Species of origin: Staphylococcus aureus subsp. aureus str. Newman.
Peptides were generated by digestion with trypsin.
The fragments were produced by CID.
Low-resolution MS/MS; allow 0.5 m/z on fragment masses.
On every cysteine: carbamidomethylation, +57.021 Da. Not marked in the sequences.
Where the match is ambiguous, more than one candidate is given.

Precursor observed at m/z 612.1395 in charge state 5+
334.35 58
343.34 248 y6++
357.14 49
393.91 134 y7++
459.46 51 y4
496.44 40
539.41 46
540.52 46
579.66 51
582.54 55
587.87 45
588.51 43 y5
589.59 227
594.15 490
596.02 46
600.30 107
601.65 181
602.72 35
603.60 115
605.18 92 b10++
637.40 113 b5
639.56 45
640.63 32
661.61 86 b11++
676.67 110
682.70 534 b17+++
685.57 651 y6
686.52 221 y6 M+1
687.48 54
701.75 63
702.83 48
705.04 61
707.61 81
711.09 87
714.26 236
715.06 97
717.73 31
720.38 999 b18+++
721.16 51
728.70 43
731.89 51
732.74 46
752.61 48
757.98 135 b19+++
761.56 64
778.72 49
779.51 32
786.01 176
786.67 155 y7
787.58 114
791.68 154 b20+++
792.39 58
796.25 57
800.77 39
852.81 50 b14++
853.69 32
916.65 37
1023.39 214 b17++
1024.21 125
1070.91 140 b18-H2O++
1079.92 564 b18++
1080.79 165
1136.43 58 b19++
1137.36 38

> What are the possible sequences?
ETIRHPETDEIIIRPDELITPEIAKK
ID confidence: secure

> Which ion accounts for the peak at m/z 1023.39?
The m/z 1023.39 peak is b17++, meaning the first 17 residues (ETIRHPETDEIIIRPDE), charge 2+.

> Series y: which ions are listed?
y4, y5, y6 and y7.

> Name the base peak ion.
Ion b18+++ is the peak at m/z 720.38: the first 18 residues (ETIRHPETDEIIIRPDEL), charge 3+.

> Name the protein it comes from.
DNA-directed RNA polymerase subunit beta' (rpoC, P0C1T4), residues 854 to 879; the same sequence is also encoded elsewhere (other genes: 1).